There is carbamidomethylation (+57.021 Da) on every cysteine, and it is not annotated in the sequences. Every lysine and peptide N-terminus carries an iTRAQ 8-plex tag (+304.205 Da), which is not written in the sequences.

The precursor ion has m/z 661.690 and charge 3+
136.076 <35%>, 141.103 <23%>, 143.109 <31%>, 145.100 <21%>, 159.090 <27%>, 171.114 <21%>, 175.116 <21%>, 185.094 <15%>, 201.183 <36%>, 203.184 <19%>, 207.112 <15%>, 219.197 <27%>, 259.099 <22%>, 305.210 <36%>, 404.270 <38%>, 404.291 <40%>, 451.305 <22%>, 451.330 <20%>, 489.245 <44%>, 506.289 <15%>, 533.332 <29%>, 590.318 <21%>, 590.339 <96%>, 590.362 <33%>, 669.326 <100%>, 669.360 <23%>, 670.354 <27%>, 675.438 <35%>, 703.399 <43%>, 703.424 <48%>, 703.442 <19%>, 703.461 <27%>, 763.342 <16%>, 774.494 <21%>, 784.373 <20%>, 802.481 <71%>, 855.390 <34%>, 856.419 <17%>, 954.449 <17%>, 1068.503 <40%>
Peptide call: VEGLVLGGVADYPSFR
Certainty: very strong
Not ruled out: none
Bonds covered: 11 of 15 | Observed mass: 1982.048 Da
Ion assignments:
- y5, 669.326
- b3, 590.339
- b5, 802.481
- b4, 703.424
- y4-NH3, 489.245
- y10, 1068.503
- b1, 404.270
- tag ion, 305.210
- immonium Y, 136.076
- y7, 855.390
- b2, 533.332
- y1, 175.116
- a5, 774.494
- y6, 784.373
- y8, 954.449

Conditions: The sample derives from Arachis hypogaea. Conditions of this sample: run type: fraction series; material: shell; extract: high-pH reversed-phase peptide fraction; itraq channels: mixed treatment conditions. The digestion used trypsin. Acquisition was done on TripleTOF 5600.